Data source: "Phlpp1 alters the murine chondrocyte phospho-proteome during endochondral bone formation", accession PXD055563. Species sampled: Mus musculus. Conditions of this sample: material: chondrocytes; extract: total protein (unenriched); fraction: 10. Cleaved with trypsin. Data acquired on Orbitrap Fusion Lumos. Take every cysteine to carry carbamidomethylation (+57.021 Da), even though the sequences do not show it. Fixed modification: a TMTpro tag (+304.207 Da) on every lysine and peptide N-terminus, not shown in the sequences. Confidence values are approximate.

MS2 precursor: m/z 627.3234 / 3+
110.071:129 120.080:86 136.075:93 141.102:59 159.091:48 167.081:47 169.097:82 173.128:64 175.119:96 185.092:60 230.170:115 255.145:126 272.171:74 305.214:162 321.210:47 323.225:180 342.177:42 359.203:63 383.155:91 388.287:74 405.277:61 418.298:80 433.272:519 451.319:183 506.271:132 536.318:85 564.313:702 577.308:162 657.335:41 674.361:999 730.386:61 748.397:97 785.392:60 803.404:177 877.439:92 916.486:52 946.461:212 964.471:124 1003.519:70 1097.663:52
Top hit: QMPSESLEPAFSPR
ID confidence: 0.99
PTMs: only the fixed ones
Formula: C76[13C]7H131N19[15N]2O26S
Error: +0.7 ppm
Matched intensity: 80%
Taxon: Mus musculus
Order taken from the database: P3-S4
Fragment matches: Imm-F 120.08 | internal PA-CO 141.10 | internal PS-H2O 167.08 | internal PA 169.10 | y(1) 175.12 | internal PS 185.09 | y(2)-NH3 255.15 | y(2) 272.17 | cleaved tag 305.21 | y(3)-NH3 342.18 | y(3) 359.20 | a(1) 405.28 | b(1) 433.27 | y(4) 506.27 | a(2) 536.32 | b(2) 564.31 | y(5) 577.31 | y(6)-NH3 657.34 | y(6) 674.36 | b(4)-H2O 730.39 | b(4) 748.40 | y(7)-H2O 785.39 | y(7) 803.40 | b(5) 877.44 | y(8) 916.49 | b(6)-H2O 946.46 | b(6) 964.47 | y(9) 1003.52